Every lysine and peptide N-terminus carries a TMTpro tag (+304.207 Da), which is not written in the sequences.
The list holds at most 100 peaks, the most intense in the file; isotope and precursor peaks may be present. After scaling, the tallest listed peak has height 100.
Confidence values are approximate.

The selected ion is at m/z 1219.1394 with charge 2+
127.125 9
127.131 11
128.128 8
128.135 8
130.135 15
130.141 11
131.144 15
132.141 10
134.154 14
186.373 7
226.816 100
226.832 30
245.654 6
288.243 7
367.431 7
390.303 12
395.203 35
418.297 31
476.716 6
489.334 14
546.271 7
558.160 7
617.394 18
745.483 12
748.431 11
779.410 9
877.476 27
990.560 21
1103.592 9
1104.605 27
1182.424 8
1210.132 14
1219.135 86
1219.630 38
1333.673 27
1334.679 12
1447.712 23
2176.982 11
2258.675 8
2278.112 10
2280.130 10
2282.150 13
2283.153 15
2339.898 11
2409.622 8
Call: LAQMEINPGGTLELGVDYGR (fairly high)
Modifications: only the fixed ones | Molecular formula: C100[13C]7H174N26[15N]2O34S | Monoisotopic mass: 2436.2644 Da | Error: -0.0 ppm | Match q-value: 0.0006 | Residues the ladder does not order: P8-E13, L14-D17, Y18-R20
Peak labels: y3 (395.203), y7 (779.410), y13 (1333.673), y14 (1447.712), b1 (418.297), b2 (489.334), b3 (617.394), b4 (748.431), b5 (877.476), b6 (990.560), b7 (1104.605), a1 (390.303), parent-H2O++ (1210.132), parent++ (1219.135), tag reporter (127.125), tag reporter (127.131), tag reporter (128.128), tag reporter (128.135), tag reporter (130.135), tag reporter (130.141), tag reporter (131.144), tag reporter (132.141), tag reporter (134.154), parent++ isotope (1219.630), y13 isotope (1334.679)

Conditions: The enzyme used for digestion was trypsin. Measured on Orbitrap Fusion Lumos.